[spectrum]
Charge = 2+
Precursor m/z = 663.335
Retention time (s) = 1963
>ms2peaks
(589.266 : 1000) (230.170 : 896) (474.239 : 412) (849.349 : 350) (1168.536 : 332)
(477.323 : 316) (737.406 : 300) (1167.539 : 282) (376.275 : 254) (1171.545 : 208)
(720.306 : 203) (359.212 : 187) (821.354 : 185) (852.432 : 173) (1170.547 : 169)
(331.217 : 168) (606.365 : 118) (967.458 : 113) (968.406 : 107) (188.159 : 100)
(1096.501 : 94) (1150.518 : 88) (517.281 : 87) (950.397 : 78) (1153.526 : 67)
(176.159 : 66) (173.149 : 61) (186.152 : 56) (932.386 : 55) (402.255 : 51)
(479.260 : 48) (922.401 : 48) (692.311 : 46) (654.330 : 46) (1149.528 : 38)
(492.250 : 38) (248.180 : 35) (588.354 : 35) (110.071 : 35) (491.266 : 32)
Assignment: (tmt)-EDDMETK(tmt) (0.99)
Modifications: a TMT 6/10/11-plex tag on the N-terminus and a TMT 6/10/11-plex tag on K7 | Formula: C49[13C]8H94N10[15N]2O21S | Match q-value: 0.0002 | Observed mass: 1324.655 Da | Stretches of unproven order: none
Identified fragments:
y1 376.275
y2 477.323
y3 606.365
y4 737.406
y5 852.432
y6 967.458
b1 359.212
b2 474.239
b3 589.266
b4 720.306
b5 849.349
b6 950.397
y3-H2O 588.354
b6-H2O 932.386
a1 331.217
a4 692.311
a5 821.354
a6 922.401
p-H2O++ 654.330
intact tag 230.170

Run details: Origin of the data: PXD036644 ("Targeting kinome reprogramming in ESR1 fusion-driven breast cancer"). Organisms in this study: Homo sapiens and Mus musculus. Sample details: material: patient-derived xenograft tumor; clinical group: ER-positive breast cancer; fraction: 04. Enzymatic digestion was performed using trypsin. Mass spectrometer: LTQ Orbitrap. Fragmentation method: HCD.